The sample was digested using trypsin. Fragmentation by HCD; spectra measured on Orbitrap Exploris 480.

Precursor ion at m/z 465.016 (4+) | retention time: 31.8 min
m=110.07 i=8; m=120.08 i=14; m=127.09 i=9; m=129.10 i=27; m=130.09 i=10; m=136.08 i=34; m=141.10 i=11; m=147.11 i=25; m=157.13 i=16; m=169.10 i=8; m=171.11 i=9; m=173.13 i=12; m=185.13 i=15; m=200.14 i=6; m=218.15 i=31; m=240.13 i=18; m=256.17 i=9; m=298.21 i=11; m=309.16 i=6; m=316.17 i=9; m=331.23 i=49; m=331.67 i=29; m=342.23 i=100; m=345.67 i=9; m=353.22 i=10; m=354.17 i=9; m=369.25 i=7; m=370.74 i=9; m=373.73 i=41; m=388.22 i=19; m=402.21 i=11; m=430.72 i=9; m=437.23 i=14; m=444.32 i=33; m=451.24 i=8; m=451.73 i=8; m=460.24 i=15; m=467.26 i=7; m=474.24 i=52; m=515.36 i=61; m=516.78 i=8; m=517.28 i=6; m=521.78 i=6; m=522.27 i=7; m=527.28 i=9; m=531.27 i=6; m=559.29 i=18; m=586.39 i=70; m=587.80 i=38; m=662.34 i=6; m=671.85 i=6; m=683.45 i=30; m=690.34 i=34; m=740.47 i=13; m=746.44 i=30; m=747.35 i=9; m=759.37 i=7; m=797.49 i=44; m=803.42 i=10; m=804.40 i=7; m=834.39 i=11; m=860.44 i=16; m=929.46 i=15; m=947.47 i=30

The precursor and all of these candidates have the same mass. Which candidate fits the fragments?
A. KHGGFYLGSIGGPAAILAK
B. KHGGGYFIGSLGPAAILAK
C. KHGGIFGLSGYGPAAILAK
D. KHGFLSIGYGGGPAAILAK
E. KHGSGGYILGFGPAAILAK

Option A.

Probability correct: 99%
Peak assignments: 342.23 y7(2+); 586.39 y6; 515.36 y5; 474.24 b9(2+); 331.23 y3; 797.49 y9; 587.80 b12(2+); 136.08 immonium Y; 690.34 b6; 444.32 y4; 218.15 y2; 947.47 b9; 683.45 y7; 129.10 y1-H2O; 147.11 y1; 559.29 b11(2+); 240.13 int. PAA; 860.44 b8; 157.13 int. AI-CO; 929.46 b9-H2O; 185.13 int. AI; 120.08 immonium F; 740.47 y8; 141.10 int. PA-CO; 402.21 b7(2+); 298.21 int. AIL; 803.42 b7; 353.22 int. PAAI; 130.09 y1-NH3; 256.17 int. AAI; 370.74 y8(2+); 345.67 b6(2+); 527.28 b5; 171.11 int. LG; 430.72 b8(2+); 169.10 int. PA; 110.07 immonium H; 522.27 b10-NH3(2+); 369.25 int. AAIL; 662.34 a6; 671.85 b14(2+); 521.78 b10-H2O(2+); 200.14 y2-H2O